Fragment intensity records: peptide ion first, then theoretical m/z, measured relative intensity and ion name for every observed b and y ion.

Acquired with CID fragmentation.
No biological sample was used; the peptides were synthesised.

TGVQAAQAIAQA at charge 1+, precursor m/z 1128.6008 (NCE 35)
mz 457.241 abund 2 b5+
mz 528.278 abund 6 b6+
mz 601.330 abund 4 y6+
mz 656.336 abund 9 b7+
mz 672.367 abund 2 y7+
mz 727.373 abund 32 b8+
mz 743.405 abund 1 y8+
mz 840.457 abund 98 b9+
mz 871.463 abund 3 y9+
mz 911.495 abund 68 b10+
mz 970.532 abund 2 y10+
mz 1039.553 abund 100 b11+

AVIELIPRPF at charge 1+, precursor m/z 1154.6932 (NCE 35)
mz 413.239 abund 10 b4+
mz 516.293 abund 20 y4+
mz 526.324 abund 23 b5+
mz 629.377 abund 7 y5+
mz 639.408 abund 10 b6+
mz 742.461 abund 100 y6+
mz 871.504 abund 5 y7+
mz 892.561 abund 65 b8+
mz 984.588 abund 4 y8+
mz 989.614 abund 44 b9+
mz 1083.656 abund 2 y9+

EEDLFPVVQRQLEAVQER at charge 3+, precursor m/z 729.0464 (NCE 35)
mz 487.203 abund 1 b4+
mz 531.289 abund 1 y4+
mz 564.810 abund 1 y9++
mz 602.326 abund 2 y5+
mz 628.839 abund 7 y10++
mz 634.272 abund 5 b5+
mz 678.373 abund 6 y11++
mz 776.434 abund 100 y13++
mz 844.452 abund 1 y7+
mz 849.968 abund 23 y14++
mz 906.510 abund 3 y15++
mz 964.023 abund 7 y16++

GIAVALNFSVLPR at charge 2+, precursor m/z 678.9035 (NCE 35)
mz 242.150 abund 3 b3+
mz 272.172 abund 46 y2+
mz 341.218 abund 4 b4+
mz 359.716 abund 4 y6++
mz 385.256 abund 100 y3+
mz 412.255 abund 6 b5+
mz 416.737 abund 2 y7++
mz 473.279 abund 1 y8++
mz 484.324 abund 19 y4+
mz 508.798 abund 3 y9++
mz 525.340 abund 13 b6+
mz 558.332 abund 6 y10++
mz 571.356 abund 33 y5+
mz 593.851 abund 7 y11++
mz 639.382 abund 8 b7+
mz 650.393 abund 20 y12++
mz 718.425 abund 15 y6+
mz 786.451 abund 15 b8+
mz 832.468 abund 24 y7+
mz 873.483 abund 15 b9+
mz 945.552 abund 21 y8+
mz 972.551 abund 63 b10+
mz 1016.589 abund 22 y9+
mz 1085.635 abund 49 b11+
mz 1115.657 abund 3 y10+
mz 1182.688 abund 6 b12+
mz 1186.694 abund 1 y11+

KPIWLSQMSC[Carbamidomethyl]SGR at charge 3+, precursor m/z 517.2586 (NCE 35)
mz 160.090 abund 2 y3++
mz 175.119 abund 2 y1+
mz 226.155 abund 4 b2+
mz 232.140 abund 4 y2+
mz 240.105 abund 4 y4++
mz 283.621 abund 19 y5++
mz 319.172 abund 21 y3+
mz 339.239 abund 8 b3+
mz 349.141 abund 23 y6++
mz 363.221 abund 6 b6++
mz 413.171 abund 20 y7++
mz 427.250 abund 25 b7++
mz 456.687 abund 20 y8++
mz 479.203 abund 64 y4+
mz 492.770 abund 53 b8++
mz 525.318 abund 8 b4+
mz 536.286 abund 31 b9++
mz 566.235 abund 100 y5+
mz 606.268 abund 10 y10++
mz 616.302 abund 14 b10++
mz 638.402 abund 25 b5+
mz 659.818 abund 7 b11++
mz 662.810 abund 5 y11++
mz 688.328 abund 2 b12++
mz 697.276 abund 51 y6+
mz 711.337 abund 2 y12++
mz 725.434 abund 20 b6+
mz 825.334 abund 4 y7+
mz 853.493 abund 31 b7+
mz 912.366 abund 2 y8+
mz 984.534 abund 9 b8+
mz 1071.566 abund 2 b9+